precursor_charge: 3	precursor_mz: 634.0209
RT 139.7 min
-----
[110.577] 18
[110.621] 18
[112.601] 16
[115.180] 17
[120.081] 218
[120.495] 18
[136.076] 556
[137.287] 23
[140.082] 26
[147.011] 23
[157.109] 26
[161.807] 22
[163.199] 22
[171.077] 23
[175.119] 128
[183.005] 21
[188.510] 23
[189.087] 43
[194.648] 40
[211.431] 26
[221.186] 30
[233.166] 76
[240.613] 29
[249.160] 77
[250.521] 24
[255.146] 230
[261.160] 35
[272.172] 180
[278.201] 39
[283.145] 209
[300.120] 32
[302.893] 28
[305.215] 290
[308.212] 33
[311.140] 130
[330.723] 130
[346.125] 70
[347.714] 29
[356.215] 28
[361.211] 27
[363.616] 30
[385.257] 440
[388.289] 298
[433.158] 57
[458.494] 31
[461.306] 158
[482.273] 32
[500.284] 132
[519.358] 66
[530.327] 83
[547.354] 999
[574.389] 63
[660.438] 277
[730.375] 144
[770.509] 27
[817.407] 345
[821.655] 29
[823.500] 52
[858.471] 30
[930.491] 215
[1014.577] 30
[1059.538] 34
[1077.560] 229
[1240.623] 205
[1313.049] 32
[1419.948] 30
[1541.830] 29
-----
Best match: NK[TMTpro]IYFLSTEDLPR
Posterior probability: 99%
Modifications: a TMTpro tag on K2
Calculated mass: 1899.0427 Da
Cleavages seen: 10 of 12
From protein: A-type potassium channel modulatory protein DPP6 (Dpp6, Q9Z218)
Protein positions: 437-449
Protein's organism: Mus musculus
Precursor neutral mass: 1899.041 Da
Order taken from the database: N1-K2, T8-E9
Assignments: y1 175.12; y2 272.17; y3 385.26; y4 500.28; y6 730.38; y7 817.41; y8 930.49; y9 1077.56; y10 1240.62; b2 547.35; b3 660.44; b3^2 330.72; b4 823.50; y1-H2O 157.11; y2-NH3 255.15; y4-H2O 482.27; b2-NH3 530.33; a2 519.36; int(ST-H2O) 171.08; int(ST) 189.09; int(FL-CO) 233.17; int(FL) 261.16; int(YF-CO) 283.15; int(YF) 311.14; int(TED) 346.13; int(STED) 433.16; imm(F) 120.08; imm(Y) 136.08; cleaved tag 305.22

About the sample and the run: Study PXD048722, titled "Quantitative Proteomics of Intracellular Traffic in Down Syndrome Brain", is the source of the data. This one is from Mus musculus. Cortex synaptic (Triton-insoluble) fraction; urea/thiourea extraction, barocycler trypsin digestion, TMTpro 16plex labelling, high-pH reversed-phase fractionation with concatenation; nanoLC C18 on Orbitrap Eclipse with FAIMS (CV -45/-60/-75), HCD MS2. Conditions of this sample: strain: Ts65Dn x B6C3F1 offspring; material: cerebral cortex synaptic fraction; extract: Triton-insoluble synaptic fraction. Digested with trypsin.